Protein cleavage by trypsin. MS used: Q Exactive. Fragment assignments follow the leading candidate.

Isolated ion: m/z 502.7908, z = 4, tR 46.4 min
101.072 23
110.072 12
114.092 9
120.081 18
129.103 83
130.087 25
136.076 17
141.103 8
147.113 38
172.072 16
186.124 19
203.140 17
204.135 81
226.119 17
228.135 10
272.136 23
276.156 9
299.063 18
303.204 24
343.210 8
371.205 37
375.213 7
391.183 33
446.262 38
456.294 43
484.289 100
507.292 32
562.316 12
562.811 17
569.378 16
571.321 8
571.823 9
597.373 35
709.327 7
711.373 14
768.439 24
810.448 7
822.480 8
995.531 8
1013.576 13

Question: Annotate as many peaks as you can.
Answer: [(147.113, "y1"), (204.135, "y2"), (303.204, "y3"), (1013.576, "y10"), (507.292, "y10++"), (571.321, "y11++"), (272.136, "b2"), (371.205, "b3"), (484.289, "b4"), (597.373, "b5"), (768.439, "b7"), (129.103, "y1-H2O"), (130.087, "y1-NH3"), (186.124, "y2-H2O"), (562.316, "y11-H2O++"), (562.811, "y11-NH3++"), (343.210, "a3"), (456.294, "a4"), (569.378, "a5"), (172.072, "internal-NG"), (226.119, "internal-QP"), (228.135, "internal-LN"), (101.072, "imm. Q"), (571.823, "y11++ isotope")]

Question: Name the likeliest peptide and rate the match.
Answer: RDVLLNGVQPSRADALVGK
Assignment confidence: 0.99

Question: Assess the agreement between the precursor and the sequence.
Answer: Computed m/z 502.7879, giving +5.8 ppm error.

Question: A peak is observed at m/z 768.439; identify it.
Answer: Ion b7 is the peak at m/z 768.439: the first 7 residues (RDVLLNG), charge 1+.

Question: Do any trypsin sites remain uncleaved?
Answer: The sequence shows 2: after R1 and R12.

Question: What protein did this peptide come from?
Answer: Complement C3 (C3, A0A9L0RG95), residues 377 to 395.